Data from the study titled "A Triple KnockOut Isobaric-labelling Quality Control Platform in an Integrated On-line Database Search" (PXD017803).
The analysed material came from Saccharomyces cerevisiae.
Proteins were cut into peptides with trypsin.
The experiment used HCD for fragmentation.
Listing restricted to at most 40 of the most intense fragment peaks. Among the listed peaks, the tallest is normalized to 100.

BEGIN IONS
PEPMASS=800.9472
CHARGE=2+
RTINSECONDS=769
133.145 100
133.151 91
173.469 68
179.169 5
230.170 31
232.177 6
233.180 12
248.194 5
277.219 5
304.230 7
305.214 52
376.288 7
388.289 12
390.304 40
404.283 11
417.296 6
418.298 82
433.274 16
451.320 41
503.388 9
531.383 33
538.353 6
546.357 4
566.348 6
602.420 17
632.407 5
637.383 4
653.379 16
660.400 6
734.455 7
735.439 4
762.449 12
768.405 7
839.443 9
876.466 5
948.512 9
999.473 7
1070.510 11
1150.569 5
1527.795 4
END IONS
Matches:
#1 [+304.2054]-LIAC[+57.0215]ADSDK[+304.2054] [near certain]
Mods: an iTRAQ 8-plex tag on the N-terminus, carbamidomethylation on C4 and an iTRAQ 8-plex tag on K9 | Theoretical neutral mass: 1599.8752 Da | Matched intensity: 46% | Bond coverage: 8 of 8 | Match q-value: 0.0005 | Taxon: Saccharomyces cerevisiae | Neutral mass: 1599.880 Da | Order not fixed by the main ion series: none
Explained peaks: 418.298 -> b(1), 305.214 -> intact tag, 451.320 -> y(1), 390.304 -> a(1), 531.383 -> b(2), 602.420 -> b(3), 653.379 -> y(3), 762.449 -> b(4), 1070.510 -> y(7), 839.443 -> y(5), 948.512 -> b(6), 503.388 -> a(2), 999.473 -> y(6), 768.405 -> y(4), 734.455 -> a(4), 566.348 -> y(2), 1150.569 -> b(8)